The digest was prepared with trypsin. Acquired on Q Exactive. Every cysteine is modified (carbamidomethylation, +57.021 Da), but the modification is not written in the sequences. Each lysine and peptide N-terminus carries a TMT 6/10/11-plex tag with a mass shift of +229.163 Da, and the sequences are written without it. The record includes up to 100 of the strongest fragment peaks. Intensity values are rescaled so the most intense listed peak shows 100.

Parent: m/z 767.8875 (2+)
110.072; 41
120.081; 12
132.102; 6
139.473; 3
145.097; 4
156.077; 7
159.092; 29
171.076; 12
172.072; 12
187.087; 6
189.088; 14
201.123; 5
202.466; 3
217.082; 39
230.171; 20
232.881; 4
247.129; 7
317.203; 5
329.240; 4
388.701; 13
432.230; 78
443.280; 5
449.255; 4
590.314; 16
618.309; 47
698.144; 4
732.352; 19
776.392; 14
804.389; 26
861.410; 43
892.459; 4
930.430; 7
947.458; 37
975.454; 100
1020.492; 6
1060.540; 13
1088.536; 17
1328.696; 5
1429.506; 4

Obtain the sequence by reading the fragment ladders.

The neutral mass calculated from the precursor m/z 767.8875 and charge 2+ is 1533.760 Da.

b ladder from the N-terminus, baseline proton = 1.007:
b1 317.203: +316.196 = S with the terminal +229.16
b2 432.230: +115.027 = D
b3 618.309: +186.079 = W
b4 804.389: +186.080 = W
b5 861.410: +57.021 = G
b6 975.454: +114.044 = N
b7 1088.536: +113.082 = L/I
Step from the final b ion to the whole peptide (MH+ - H2O): 428.22 = an unread stretch

So far the sequence reads SDWWGNL(428.22 Da), with masses in place of the unread parts. L stands for leucine or isoleucine, which have the same mass.

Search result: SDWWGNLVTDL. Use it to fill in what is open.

428.22: VTDL, 428.227 by calculation
Calculated mass 1533.767 Da; observed 1533.760 Da.

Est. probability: 0.99
Assignments:
- 975.454: b6
- 432.230: b2
- 618.309: b3
- 861.410: b5
- 217.082: internal TD
- 947.458: a6
- 159.092: W immonium
- 804.389: b4
- 230.171: whole tag
- 1088.536: b7
- 590.314: a3
- 189.088: internal TD-CO
- 776.392: a4
- 1060.540: a7
- 172.072: internal GN
- 247.129: y2
- 132.102: y1
- 317.203: b1
- 201.123: internal VT